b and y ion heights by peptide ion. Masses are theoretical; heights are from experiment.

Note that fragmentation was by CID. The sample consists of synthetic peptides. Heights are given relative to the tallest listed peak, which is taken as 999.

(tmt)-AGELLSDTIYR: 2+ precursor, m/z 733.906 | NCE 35
(301.207 : 50) [b1]
(338.182 : 20) [y2]
(358.229 : 30) [b2]
(434.232 : 10) [y7²⁺]
(451.266 : 20) [y3]
(487.271 : 250) [b3]
(552.314 : 999) [y4]
(600.355 : 180) [b4]
(667.341 : 30) [y5]
(713.440 : 210) [b5]
(754.373 : 80) [y6]
(800.472 : 70) [b6]
(867.457 : 100) [y7]
(915.498 : 889) [b7]
(980.541 : 180) [y8]
(1016.546 : 120) [b8]
(1109.584 : 30) [y9]
(1129.630 : 110) [b9]
(1166.605 : 140) [y10]
(1292.694 : 100) [b10]

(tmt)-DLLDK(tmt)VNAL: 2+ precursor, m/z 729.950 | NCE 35
(345.197 : 659) [b1]
(458.281 : 160) [b2]
(522.329 : 350) [b5²⁺]
(557.855 : 180) [y8²⁺]
(571.365 : 509) [b3]
(628.884 : 679) [b7²⁺]
(664.403 : 470) [b8²⁺]
(686.392 : 999) [b4]
(773.508 : 849) [y5]
(888.535 : 190) [y6]
(1001.619 : 150) [y7]
(1043.650 : 30) [b5]
(1114.703 : 709) [y8]
(1142.719 : 30) [b6]

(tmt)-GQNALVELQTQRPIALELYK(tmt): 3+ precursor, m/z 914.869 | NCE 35
(287.192 : 41) [b1]
(376.276 : 326) [y1]
(415.250 : 102) [b2]
(529.293 : 184) [b3]
(539.339 : 224) [y2]
(600.330 : 367) [b4]
(666.416 : 61) [y9²⁺]
(713.414 : 61) [b5]
(781.466 : 143) [y4]
(812.483 : 428) [b6]
(832.968 : 82) [b13²⁺]
(844.998 : 20) [y12²⁺]
(894.550 : 999) [y5]
(925.028 : 102) [b15²⁺]
(941.525 : 591) [b7]
(966.062 : 347) [y14²⁺]
(1015.596 : 265) [y15²⁺]
(1046.092 : 387) [b17²⁺]
(1054.609 : 204) [b8]
(1072.138 : 204) [y16²⁺]
(1078.671 : 41) [y7]
(1107.657 : 184) [y17²⁺]
(1175.724 : 693) [y8]
(1182.668 : 163) [b9]
(1184.165 : 285) [b19²⁺]
(1228.707 : 143) [y19²⁺]
(1331.825 : 20) [y9]
(1411.774 : 61) [b11]
(1560.931 : 20) [y11]
(1567.875 : 20) [b12]
(1802.074 : 20) [y13]

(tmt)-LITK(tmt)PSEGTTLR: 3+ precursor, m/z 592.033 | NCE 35
(175.119 : 101) [y1]
(288.203 : 34) [y2]
(343.254 : 337) [b1]
(389.251 : 22) [y3]
(430.727 : 11) [y8²⁺]
(456.338 : 202) [b2]
(457.826 : 999) [b4²⁺]
(490.298 : 112) [y4]
(506.352 : 34) [b5²⁺]
(547.320 : 471) [y5]
(549.868 : 146) [b6²⁺]
(557.386 : 112) [b3]
(609.356 : 135) [y9²⁺]
(614.389 : 651) [b7²⁺]
(642.900 : 202) [b8²⁺]
(659.880 : 471) [y10²⁺]
(676.362 : 67) [y6]
(693.424 : 236) [b9²⁺]
(716.422 : 651) [y11²⁺]
(743.948 : 831) [b10²⁺]
(763.394 : 112) [y7]
(800.490 : 662) [b11²⁺]
(860.447 : 707) [y8]
(914.644 : 34) [b4]

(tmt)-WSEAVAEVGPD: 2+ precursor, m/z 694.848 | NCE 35
(231.098 : 340) [y2]
(288.119 : 490) [y3]
(387.187 : 230) [y4]
(416.250 : 40) [b1]
(503.282 : 30) [b2]
(516.230 : 190) [y5]
(587.267 : 280) [y6]
(632.324 : 60) [b3]
(703.361 : 20) [b4]
(757.373 : 30) [y8]
(802.430 : 300) [b5]
(873.467 : 240) [b6]
(886.415 : 20) [y9]
(973.447 : 20) [y10]
(1002.509 : 470) [b7]
(1101.578 : 999) [b8]
(1158.599 : 629) [b9]

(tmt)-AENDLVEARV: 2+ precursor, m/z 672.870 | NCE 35
(301.207 : 48) [b1]
(345.224 : 571) [y3]
(430.250 : 143) [b2]
(458.248 : 71) [y8²⁺]
(474.267 : 48) [y4]
(544.293 : 48) [b3]
(573.336 : 48) [y5]
(614.330 : 404) [b9²⁺]
(686.420 : 761) [y6]
(772.404 : 357) [b5]
(801.446 : 48) [y7]
(871.472 : 357) [b6]
(915.489 : 143) [y8]
(1000.515 : 999) [b7]
(1044.532 : 95) [y9]
(1071.552 : 95) [b8]

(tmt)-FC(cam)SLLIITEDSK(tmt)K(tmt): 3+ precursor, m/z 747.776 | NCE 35
(367.270 : 40) [y2²⁺]
(376.276 : 200) [y1]
(377.239 : 150) [b1]
(410.786 : 999) [y3²⁺]
(468.300 : 210) [y4²⁺]
(532.821 : 90) [y5²⁺]
(537.269 : 60) [b2]
(583.345 : 230) [y6²⁺]
(624.301 : 110) [b3]
(639.887 : 180) [y7²⁺]
(696.429 : 240) [y8²⁺]
(733.534 : 170) [y2]
(737.385 : 170) [b4]
(752.971 : 30) [y9²⁺]
(809.513 : 50) [y10²⁺]
(820.566 : 130) [y3]
(850.469 : 300) [b5]
(853.029 : 70) [y11²⁺]
(933.526 : 490) [b12²⁺]
(935.593 : 140) [y4]
(963.553 : 260) [b6]
(1064.635 : 70) [y5]
(1076.638 : 150) [b7]
(1165.683 : 180) [y6]
(1177.685 : 30) [b8]
(1278.767 : 100) [y7]
(1306.728 : 40) [b9]
(1391.851 : 40) [y8]
(1421.755 : 300) [b10]